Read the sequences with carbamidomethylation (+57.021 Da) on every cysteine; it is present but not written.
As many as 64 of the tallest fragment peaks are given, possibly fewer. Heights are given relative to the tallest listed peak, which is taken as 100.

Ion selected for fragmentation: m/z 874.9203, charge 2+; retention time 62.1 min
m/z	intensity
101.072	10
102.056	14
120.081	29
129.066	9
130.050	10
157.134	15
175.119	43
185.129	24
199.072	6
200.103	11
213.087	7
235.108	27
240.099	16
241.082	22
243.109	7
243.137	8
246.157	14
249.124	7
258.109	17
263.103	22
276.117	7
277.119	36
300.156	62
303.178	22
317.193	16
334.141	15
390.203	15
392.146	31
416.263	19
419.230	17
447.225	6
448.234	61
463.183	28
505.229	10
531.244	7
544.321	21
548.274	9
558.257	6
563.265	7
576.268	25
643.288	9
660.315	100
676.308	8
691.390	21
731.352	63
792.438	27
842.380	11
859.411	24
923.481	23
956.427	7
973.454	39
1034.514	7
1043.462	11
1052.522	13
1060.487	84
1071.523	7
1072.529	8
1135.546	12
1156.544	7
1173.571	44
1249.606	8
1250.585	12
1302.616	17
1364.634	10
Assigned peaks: nothing assigned
Peptide matches: not identified

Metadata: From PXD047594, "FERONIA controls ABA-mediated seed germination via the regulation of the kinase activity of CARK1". Species: Arabidopsis thaliana. IP pull-down proteins on beads denatured in GdmCl, filter-aided trypsin digestion (10 kDa), C18 stage-tip desalting; nanoLC C18 90 min gradient on Q Exactive HF-X, positive DDA top-20 HCD. The sample: material: immunoprecipitated protein; extract: immunoprecipitation, tryptic digest. Protease used: trypsin. For these spectra the fragmentation method was HCD.